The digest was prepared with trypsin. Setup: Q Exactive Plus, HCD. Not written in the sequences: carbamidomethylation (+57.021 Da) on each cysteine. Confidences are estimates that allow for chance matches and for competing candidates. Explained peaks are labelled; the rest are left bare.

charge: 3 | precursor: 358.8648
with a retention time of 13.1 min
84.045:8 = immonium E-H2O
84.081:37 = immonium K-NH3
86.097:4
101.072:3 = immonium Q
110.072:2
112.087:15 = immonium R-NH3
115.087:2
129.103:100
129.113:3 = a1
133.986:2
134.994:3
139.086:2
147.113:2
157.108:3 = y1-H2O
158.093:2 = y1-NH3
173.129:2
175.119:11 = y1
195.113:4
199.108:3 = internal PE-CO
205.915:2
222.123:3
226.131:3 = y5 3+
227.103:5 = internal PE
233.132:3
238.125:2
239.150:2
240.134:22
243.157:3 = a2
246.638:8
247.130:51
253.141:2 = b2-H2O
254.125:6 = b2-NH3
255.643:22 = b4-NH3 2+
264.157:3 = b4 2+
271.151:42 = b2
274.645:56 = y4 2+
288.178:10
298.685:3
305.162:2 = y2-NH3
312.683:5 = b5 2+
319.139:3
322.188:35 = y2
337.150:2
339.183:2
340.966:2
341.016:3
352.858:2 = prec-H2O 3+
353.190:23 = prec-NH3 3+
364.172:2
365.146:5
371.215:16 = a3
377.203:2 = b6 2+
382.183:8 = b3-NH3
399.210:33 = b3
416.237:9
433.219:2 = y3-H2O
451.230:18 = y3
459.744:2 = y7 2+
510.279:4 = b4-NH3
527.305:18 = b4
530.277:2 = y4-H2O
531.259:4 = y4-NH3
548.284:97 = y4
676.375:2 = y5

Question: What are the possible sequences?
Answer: RNQKPEFR, very high